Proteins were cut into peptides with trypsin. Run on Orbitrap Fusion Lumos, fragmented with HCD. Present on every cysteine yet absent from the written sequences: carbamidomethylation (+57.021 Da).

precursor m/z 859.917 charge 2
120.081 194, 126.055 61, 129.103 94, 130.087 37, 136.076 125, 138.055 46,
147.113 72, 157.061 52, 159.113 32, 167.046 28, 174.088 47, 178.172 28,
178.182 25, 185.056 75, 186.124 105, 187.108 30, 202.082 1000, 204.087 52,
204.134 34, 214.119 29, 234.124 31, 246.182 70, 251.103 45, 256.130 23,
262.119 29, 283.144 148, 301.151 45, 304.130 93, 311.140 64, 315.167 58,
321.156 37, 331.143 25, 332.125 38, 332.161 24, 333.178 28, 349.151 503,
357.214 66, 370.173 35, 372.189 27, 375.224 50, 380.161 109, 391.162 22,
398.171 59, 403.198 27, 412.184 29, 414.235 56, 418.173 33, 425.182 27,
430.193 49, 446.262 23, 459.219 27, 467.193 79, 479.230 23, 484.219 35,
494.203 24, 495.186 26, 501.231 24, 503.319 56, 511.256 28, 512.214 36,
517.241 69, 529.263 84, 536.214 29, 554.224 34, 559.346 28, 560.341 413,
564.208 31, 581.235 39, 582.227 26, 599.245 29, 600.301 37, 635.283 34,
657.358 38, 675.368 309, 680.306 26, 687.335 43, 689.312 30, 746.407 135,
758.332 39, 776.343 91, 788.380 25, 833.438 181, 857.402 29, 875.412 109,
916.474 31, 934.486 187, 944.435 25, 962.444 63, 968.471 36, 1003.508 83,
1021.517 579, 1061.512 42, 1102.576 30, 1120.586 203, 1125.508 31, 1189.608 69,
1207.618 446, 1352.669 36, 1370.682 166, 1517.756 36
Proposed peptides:
1. SNFYSVSTSADGKEVK (confidence 0.99)
Modified residues: none
Calculated mass: 1717.8159 Da
Explained intensity: 78%
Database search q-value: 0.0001
Measured neutral mass: 1717.819 Da
Order taken from the database: S1-N2
Assigned peaks:
  120.08 Imm-F
  129.10 y1-H2O
  130.09 y1-NH3
  136.08 Imm-Y
  147.11 y1
  159.11 internal-SV-CO
  174.09 a2
  185.06 b2-NH3
  186.12 internal-GK
  187.11 internal-SV
  202.08 b2
  234.12 internal-NF-CO
  246.18 y2
  251.10 internal-YS
  262.12 internal-NF
  283.14 internal-FY-CO
  301.15 internal-DGK
  311.14 internal-FY
  315.17 internal-GKE
  321.16 a3
  331.14 b3-H2O
  332.13 b3-NH3
  349.15 b3
  357.21 y3-H2O
  372.19 internal-ADGK
  375.22 y3
  380.16 internal-FYS-H2O
  398.17 internal-FYS
  414.24 internal-GKEV
  425.18 internal-NFY
  430.19 internal-DGKE
  484.22 a4
  494.20 b4-H2O
  495.19 b4-NH3
  503.32 y4
  512.21 b4
  560.34 y5
  581.24 b5-H2O
  599.25 b5
  657.36 y6-H2O
  675.37 y6
  680.31 b6-H2O
  746.41 y7
  833.44 y8
  916.47 y9-H2O
  934.49 y9
  1003.51 y10-H2O
  1021.52 y10
  1102.58 y11-H2O
  1120.59 y11
  1189.61 y12-H2O
  1207.62 y12
  1352.67 y13-H2O
  1370.68 y13
  1517.76 y14